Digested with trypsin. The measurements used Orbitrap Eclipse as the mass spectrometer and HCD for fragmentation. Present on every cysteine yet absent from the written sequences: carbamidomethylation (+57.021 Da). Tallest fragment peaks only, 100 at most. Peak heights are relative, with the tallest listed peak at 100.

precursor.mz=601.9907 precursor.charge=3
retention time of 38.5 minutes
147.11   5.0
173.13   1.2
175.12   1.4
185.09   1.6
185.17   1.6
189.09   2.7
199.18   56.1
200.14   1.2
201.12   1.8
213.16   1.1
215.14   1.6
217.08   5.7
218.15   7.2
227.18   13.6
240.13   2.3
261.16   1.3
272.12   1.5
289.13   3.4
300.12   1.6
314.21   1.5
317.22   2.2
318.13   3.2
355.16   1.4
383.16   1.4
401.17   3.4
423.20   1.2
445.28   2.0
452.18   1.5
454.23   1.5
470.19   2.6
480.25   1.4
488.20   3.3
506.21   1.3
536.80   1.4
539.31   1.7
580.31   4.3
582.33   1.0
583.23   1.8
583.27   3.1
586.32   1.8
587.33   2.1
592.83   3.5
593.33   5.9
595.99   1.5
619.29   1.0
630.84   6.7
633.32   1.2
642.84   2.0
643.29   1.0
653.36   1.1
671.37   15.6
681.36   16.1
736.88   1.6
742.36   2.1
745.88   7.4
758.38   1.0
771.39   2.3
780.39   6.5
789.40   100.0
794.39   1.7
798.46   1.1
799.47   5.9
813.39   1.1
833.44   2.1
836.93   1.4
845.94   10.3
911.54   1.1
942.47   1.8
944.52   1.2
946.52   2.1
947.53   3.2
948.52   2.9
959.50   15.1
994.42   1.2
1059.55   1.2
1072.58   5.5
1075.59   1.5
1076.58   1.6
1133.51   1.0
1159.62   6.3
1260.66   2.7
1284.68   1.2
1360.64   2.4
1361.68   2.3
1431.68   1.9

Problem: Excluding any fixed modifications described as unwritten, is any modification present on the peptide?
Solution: Modifications to report: none.

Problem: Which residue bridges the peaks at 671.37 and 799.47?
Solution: Gap: 128.10 | Match: lysine (K) | Residue mass: 128.09

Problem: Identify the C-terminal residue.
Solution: Lysine, i.e. K.

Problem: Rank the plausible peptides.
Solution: {"LISETTSICKPEQVAK": "99%"}

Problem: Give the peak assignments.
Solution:
m/z 147.11: y1+
m/z 189.09: int. TS
m/z 199.18: a2+
m/z 200.14: y2-H2O+
m/z 201.12: y2-NH3+
m/z 217.08: int. SE
m/z 218.15: y2+
m/z 227.18: b2+
m/z 289.13: int. CK
m/z 300.12: int. SET-H2O
m/z 314.21: b3+
m/z 317.22: y3+
m/z 318.13: int. SET
m/z 355.16: int. PEQ
m/z 445.28: y4+
m/z 454.23: int. PEQV
m/z 480.25: y8++
m/z 536.80: y9++
m/z 580.31: y10++
m/z 595.99: p-H2O+++
m/z 630.84: y11++
m/z 653.36: y6-H2O+
m/z 671.37: y6+
m/z 681.36: y12++
m/z 736.88: y13-H2O++
m/z 745.88: y13++
m/z 780.39: y14-H2O++
m/z 789.40: y14++
m/z 799.47: y7+
m/z 836.93: y15-H2O++
m/z 845.94: y15++
m/z 942.47: y8-NH3+
m/z 959.50: y8+
m/z 1072.58: y9+
m/z 1159.62: y10+
m/z 1260.66: y11+